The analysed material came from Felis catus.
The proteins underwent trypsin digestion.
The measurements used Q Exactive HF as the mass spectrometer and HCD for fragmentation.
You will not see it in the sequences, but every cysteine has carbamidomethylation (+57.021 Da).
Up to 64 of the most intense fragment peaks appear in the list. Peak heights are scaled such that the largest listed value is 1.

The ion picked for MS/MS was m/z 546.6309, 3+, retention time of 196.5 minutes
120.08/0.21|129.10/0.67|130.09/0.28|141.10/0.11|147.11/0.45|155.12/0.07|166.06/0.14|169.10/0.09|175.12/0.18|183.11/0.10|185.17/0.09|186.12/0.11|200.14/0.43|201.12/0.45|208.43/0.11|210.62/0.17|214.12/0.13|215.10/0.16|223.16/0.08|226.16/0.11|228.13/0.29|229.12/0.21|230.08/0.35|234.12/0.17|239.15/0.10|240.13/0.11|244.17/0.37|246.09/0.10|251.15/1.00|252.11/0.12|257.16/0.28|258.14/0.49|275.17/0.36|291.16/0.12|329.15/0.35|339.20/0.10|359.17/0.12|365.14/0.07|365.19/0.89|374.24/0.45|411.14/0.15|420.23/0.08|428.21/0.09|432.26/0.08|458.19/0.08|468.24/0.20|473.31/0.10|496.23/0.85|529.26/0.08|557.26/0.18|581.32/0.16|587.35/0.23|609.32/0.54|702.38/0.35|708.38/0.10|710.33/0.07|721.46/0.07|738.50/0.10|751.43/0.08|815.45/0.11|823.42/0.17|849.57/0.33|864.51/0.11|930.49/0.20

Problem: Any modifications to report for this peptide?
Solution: Modifications to report: none.

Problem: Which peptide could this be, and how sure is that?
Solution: LHNMIVDLDNVVQK - 0.99

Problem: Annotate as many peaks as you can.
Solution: 251.15 -> b2; 365.19 -> b3; 496.23 -> b4; 129.10 -> y1-H2O; 609.32 -> b5; 258.14 -> y2-NH3; 147.11 -> y1; 201.12 -> int DL-CO; 374.24 -> y3; 200.14 -> int VQ-CO; 275.17 -> y2; 702.38 -> y6; 230.08 -> int DN; 329.15 -> int DNV; 228.13 -> int VQ; 257.16 -> y2-H2O; 130.09 -> y1-NH3; 587.35 -> y5; 229.12 -> int DL; 468.24 -> a4; 930.49 -> y8; 823.42 -> b7; 215.10 -> int VD; 581.32 -> a5; 214.12 -> int NV; 359.17 -> int NMI; 252.11 -> int HN; 186.12 -> int NV-CO; 246.09 -> int NM; 473.31 -> y4; 428.21 -> int DNVV; 223.16 -> a2; 458.19 -> int DLDN

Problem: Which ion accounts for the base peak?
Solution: That's b2 at m/z 251.15, in other words the first 2 residues (LH), charge 1+.

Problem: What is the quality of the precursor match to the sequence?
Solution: Error in ppm: +6.2 (calculated m/z 546.6275).

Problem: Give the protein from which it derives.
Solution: MICOS complex subunit MIC60 (IMMT, A0ABI7VZU1), residues 330 to 343.